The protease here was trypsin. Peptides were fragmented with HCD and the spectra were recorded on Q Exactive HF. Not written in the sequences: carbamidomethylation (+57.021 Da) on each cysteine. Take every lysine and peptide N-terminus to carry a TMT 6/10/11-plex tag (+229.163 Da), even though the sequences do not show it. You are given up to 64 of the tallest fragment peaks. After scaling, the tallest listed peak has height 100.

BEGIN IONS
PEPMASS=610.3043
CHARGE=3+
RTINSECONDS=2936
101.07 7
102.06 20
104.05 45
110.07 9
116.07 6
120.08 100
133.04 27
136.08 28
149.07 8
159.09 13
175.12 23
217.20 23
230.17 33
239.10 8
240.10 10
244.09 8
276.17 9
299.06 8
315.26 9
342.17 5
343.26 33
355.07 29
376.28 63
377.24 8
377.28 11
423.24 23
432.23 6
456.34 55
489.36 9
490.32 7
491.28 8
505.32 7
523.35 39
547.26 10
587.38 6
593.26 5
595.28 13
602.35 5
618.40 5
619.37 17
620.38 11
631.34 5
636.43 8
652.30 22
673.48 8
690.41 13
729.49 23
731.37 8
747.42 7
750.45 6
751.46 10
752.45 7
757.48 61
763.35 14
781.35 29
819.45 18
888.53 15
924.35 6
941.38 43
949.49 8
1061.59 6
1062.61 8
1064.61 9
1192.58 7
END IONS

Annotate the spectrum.
- 104.05: Imm-M
- 120.08: Imm-F
- 133.04: Imm-C(cam)
- 175.12: y1
- 230.17: tag ion
- 244.09: Q[Deamidated]GG internal
- 276.17: y2
- 315.26: a1
- 343.26: b1
- 423.24: y3
- 456.34: b2
- 595.28: y5
- 652.30: y6
- 729.49: a5
- 757.48: b5
- 781.35: y7
- 888.53: b6
- 924.35: y8-17
- 941.38: y8

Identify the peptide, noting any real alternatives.
IIPGFMCQ[Deamidated]GGDFTR - high, 99%

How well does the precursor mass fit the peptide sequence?
The calculated m/z equals 610.3023; accordingly, the error equals +3.3 ppm.

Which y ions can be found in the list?
y1, y2, y3, y5, y6, y7 and y8.

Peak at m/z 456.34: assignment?
That's b2 at m/z 456.34, in other words the first 2 residues (II), charge 1+.